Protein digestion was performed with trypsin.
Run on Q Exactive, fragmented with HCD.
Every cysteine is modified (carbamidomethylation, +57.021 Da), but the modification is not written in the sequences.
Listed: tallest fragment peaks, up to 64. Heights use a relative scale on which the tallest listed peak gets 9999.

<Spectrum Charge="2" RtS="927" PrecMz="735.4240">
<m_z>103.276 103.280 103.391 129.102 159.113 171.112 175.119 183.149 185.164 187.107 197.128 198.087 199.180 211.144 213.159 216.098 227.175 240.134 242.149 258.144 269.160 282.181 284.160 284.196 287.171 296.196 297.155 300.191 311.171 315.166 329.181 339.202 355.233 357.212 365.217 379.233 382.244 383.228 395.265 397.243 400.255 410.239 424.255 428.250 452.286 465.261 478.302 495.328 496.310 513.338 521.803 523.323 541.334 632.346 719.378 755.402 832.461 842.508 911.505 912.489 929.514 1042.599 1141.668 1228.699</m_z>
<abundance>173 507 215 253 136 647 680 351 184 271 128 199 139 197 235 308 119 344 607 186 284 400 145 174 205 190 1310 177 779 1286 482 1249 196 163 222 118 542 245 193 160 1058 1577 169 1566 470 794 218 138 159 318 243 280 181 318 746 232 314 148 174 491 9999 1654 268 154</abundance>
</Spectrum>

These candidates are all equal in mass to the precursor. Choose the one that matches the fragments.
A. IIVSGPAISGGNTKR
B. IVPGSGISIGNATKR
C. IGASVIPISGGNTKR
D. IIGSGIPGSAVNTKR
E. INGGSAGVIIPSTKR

C, IGASVIPISGGNTKR.

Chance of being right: 99%
Fragment annotation:
ion	m/z
internal SV-CO	159.113
b2+	171.112
y1+	175.119
internal IP-CO	183.149
internal VI-CO	185.164
internal SV	187.107
internal NT-H2O	198.087
internal IP	211.144
internal VI	213.159
internal NT	216.098
internal ASV-H2O	240.134
b3+	242.149
internal ASV	258.144
internal SVI-H2O	282.181
internal SVI	300.191
b4-H2O+	311.171
internal GASV	315.166
b4+	329.181
internal SVIP	397.243
a5+	400.255
b5-H2O+	410.239
b5+	428.250
y9++	465.261
a6+	513.338
y10++	521.803
b6-H2O+	523.323
b6+	541.334
y6+	632.346
y7+	719.378
y8+	832.461
y9-H2O+	911.505
y9-NH3+	912.489
y9+	929.514
y10+	1042.599
y11+	1141.668
y12+	1228.699